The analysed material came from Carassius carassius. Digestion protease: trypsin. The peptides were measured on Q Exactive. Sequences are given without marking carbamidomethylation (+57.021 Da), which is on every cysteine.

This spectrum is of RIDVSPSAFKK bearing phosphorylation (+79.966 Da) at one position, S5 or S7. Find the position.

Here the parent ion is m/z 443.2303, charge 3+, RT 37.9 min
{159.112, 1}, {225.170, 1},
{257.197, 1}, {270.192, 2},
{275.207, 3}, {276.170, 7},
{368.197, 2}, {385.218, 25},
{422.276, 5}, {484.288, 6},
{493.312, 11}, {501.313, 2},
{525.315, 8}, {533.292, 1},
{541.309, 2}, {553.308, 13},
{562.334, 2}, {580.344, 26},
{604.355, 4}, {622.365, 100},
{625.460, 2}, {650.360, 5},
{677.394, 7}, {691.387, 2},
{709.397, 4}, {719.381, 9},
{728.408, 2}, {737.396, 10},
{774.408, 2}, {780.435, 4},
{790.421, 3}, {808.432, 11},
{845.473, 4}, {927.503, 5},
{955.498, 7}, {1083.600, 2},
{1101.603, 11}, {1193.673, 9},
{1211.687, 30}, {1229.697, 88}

The modification is on S5: RIDVS(+79.97)PSAFKK. Localization to S5 is in line with y5 at 580.344 and y6 at 677.394; localization to S7 is not.

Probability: 99%
Annotated peaks: 275.207 (y2); 422.276 (y3); 493.312 (y4); 580.344 (y5); 677.394 (y6); 270.192 (b2); 385.218 (b3); 484.288 (b4); 257.197 (y2-H2O); 562.334 (y5-H2O); 368.197 (b3-NH3); 553.308 (b5-H3PO4); 650.360 (b6-H3PO4); 737.396 (b7-H3PO4); 808.432 (b8-H3PO4); 955.498 (b9-H3PO4); 1083.600 (b10-H3PO4)